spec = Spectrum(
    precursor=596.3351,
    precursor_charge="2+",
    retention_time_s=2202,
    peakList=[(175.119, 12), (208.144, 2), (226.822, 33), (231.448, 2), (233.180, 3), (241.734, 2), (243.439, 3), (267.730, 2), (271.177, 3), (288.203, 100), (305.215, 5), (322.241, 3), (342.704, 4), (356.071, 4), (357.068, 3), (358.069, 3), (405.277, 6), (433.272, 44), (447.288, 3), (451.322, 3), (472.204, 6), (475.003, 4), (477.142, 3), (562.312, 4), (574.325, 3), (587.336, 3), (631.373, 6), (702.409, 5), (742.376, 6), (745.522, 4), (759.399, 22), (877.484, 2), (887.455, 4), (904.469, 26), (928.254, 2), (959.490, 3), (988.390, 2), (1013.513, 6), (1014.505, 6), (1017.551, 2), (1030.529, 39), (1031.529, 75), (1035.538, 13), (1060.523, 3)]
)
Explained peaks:
288.203  y2+
433.272  b1+
904.469  b6+
759.399  y7+
175.119  y1+
405.277  a1+
742.376  y7-NH3+
631.373  b3+
472.204  int PTASD
305.215  whole tag
702.409  b4+
271.177  y2-NH3+
587.336  precursor-H2O++
1017.551  b7+
Possible peptides:
  [+304.2071]-QPTASDLR, probability 95%
Chemical formula: C44[13C]7H87N13[15N]2O17; Matched intensity: 50%; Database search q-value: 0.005; Measured neutral mass: 1190.656 Da; Order not fixed by the main ion series: P2-T3, S5-D6

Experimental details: Peptides were produced with trypsin as the protease. Acquisition was done on Orbitrap Fusion Lumos.